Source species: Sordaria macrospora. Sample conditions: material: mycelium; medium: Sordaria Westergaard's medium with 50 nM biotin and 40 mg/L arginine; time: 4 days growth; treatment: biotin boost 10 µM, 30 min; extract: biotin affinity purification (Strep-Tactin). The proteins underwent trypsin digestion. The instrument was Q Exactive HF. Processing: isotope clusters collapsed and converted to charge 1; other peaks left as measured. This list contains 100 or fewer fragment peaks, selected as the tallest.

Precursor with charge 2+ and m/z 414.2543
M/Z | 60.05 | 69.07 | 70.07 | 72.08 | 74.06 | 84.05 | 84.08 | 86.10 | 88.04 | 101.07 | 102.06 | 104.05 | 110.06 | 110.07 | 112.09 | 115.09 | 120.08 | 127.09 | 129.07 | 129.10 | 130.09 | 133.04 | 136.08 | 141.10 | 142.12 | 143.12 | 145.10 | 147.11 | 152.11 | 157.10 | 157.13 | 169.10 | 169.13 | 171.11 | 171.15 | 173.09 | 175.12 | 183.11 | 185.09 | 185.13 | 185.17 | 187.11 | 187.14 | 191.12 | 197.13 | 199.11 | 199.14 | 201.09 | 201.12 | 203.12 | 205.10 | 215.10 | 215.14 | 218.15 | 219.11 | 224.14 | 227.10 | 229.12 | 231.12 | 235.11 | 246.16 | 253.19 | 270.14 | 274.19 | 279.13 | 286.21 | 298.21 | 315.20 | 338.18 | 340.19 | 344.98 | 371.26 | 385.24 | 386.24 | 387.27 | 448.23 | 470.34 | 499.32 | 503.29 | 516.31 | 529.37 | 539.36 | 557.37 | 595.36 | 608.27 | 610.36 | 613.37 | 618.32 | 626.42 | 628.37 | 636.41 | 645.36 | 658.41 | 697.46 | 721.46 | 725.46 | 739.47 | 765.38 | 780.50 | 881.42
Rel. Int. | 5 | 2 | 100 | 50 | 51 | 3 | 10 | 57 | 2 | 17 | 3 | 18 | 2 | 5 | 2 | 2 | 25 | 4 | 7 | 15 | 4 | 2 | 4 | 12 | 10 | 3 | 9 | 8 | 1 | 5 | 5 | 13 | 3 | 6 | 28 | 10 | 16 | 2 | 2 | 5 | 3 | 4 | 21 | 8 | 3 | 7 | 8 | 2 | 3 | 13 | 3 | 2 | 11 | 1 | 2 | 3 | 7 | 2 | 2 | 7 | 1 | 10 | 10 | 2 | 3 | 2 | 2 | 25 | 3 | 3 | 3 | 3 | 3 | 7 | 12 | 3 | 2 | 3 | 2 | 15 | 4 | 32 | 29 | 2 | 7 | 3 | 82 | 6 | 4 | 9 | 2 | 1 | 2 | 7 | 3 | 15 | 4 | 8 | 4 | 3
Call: VVEIAPAK via the M+1 peak
Certainty: very likely, 90%
Modified residues: none
Monoisotopic mass: 825.4960 Da
Share of listed intensity explained: 34%
Bond coverage: 6 of 7
Order not fixed by the main ion series: none
Fragment matches:
70.07	imm(P)
72.08	imm(V)
84.05	imm(E-H2O)
84.08	imm(K-NH3)
86.10	imm(L/I)
102.06	imm(E)
129.10	y1-H2O
130.09	y1-NH3
147.11	y1
171.15	a2
199.14	b2
201.12	y2-NH3
218.15	y2
315.20	y3
386.24	y4
499.32	y5
610.36	y6-H2O
628.37	y6